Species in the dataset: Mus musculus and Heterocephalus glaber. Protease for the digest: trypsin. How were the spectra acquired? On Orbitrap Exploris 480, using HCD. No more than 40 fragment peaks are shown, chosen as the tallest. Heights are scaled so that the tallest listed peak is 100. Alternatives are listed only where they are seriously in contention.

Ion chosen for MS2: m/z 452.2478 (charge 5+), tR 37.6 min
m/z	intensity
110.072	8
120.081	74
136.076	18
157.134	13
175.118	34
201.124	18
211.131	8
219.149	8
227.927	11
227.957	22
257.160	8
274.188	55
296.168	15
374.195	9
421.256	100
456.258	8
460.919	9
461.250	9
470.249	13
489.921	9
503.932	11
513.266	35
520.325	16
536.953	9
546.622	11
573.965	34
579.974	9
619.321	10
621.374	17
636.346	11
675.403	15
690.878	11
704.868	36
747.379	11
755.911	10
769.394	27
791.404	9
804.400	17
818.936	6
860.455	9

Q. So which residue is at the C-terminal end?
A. Arginine, R.

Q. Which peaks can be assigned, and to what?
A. y1+ = 175.118 | y2+ = 274.188 | y3+ = 421.256 | y3++ = 211.131 | y4+ = 520.325 | y5+ = 621.374 | y13++ = 755.911 | b4+ = 456.258 | b5+ = 619.321 | b6+ = 747.379 | b6++ = 374.195 | b7+ = 804.400 | b11++ = 636.346 | b12++ = 704.868 | b12+++ = 470.249 | b13++ = 769.394 | b13+++ = 513.266 | b14++ = 818.936 | b15+++ = 579.974 | y2-NH3+ = 257.160 | b15-H2O++ = 860.455 | a2+ = 157.134 | internal VT = 201.124 | imm. H = 110.072 | imm. F = 120.081 | imm. Y = 136.076

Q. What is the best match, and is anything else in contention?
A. AIRDYQGPLKEHEVTVFVR
Estimated confidence: 99%
Runners-up: none found